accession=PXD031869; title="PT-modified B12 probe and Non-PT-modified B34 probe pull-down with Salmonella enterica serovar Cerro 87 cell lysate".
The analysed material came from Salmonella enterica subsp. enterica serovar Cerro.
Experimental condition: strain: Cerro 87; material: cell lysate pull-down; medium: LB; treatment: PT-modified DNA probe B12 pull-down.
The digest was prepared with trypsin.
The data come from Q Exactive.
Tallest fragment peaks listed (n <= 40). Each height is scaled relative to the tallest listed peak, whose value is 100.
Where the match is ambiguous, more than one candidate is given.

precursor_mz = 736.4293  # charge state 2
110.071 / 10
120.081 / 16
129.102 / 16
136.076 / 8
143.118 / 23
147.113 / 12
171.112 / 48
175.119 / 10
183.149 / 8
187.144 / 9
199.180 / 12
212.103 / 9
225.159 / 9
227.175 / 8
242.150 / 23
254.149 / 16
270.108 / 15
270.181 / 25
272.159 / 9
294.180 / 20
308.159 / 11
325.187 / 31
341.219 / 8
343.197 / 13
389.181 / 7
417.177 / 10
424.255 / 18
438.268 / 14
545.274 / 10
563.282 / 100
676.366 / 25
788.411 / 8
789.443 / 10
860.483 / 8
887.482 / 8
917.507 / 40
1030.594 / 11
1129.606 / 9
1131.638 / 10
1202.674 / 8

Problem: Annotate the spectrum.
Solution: 147.113 (y1) | 294.180 (y2) | 563.282 (y5) | 676.366 (y6) | 789.443 (y7) | 860.483 (y8) | 917.507 (y9) | 1030.594 (y10) | 1131.638 (y11) | 1202.674 (y12) | 171.112 (b2) | 270.181 (b3) | 341.219 (b4) | 129.102 (y1-H2O) | 545.274 (y5-H2O) | 424.255 (b5-H2O) | 143.118 (a2) | 199.180 (int IL-CO) | 227.175 (int IL) | 242.150 (int AVA) | 254.149 (int VAT-H2O) | 270.108 (int PGD) | 272.159 (int VAT) | 343.197 (int AVAT) | 417.177 (int PGDF) | 120.081 (F immonium)

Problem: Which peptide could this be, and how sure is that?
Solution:
  VAVATIGAILPGDFK (0.99)

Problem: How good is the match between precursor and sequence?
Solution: The deviation from the calculated m/z of 736.4296 is -0.4 ppm.

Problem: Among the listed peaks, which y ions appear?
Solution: y1, y2, y5, y6, y7, y8, y9, y10, y11 and y12.

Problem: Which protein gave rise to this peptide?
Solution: Phenylalanine--tRNA ligase beta subunit (pheT, P15434, Salmonella typhimurium), residues 90 to 104 (shared; other genes: 2).